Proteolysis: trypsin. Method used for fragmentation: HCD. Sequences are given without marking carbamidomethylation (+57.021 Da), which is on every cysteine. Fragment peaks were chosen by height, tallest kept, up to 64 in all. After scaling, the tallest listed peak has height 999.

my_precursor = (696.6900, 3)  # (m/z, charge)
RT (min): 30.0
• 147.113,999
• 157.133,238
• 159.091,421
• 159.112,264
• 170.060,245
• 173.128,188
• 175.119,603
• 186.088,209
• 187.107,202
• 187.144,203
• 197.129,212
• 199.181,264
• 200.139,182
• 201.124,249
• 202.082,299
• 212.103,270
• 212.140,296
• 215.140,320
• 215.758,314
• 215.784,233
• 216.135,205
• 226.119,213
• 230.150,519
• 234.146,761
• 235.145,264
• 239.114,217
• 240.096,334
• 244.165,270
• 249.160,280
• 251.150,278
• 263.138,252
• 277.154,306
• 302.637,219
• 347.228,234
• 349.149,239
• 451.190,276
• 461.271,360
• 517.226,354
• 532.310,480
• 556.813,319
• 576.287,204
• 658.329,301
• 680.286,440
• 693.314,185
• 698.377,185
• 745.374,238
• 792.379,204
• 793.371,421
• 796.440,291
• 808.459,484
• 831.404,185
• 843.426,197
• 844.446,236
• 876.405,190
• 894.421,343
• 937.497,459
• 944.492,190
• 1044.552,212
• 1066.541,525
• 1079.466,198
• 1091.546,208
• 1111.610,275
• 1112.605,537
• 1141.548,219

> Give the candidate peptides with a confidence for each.
1. DGTKDYITKEELYANLSK (0.99)

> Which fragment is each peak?
y1 147.113; y2 234.146; y9 1066.541; y7 808.459; y5 532.310; y8 937.497; b6 680.286; b7 793.371; y4 461.271; b5 517.226; b8 894.421; internal YAN 349.149; y3 347.228; y2-H2O 216.135; b10++ 576.287; b8-H2O 876.405

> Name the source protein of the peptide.
Spectrin alpha actinin (EmuJ_000151600, A0A087VZH0), residues 2376 to 2393.

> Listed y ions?
y1, y2, y3, y4, y5, y7, y8 and y9.

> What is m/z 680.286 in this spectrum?
Peak at m/z 680.286, assigned b6: the first 6 residues (DGTKDY), charge 1+.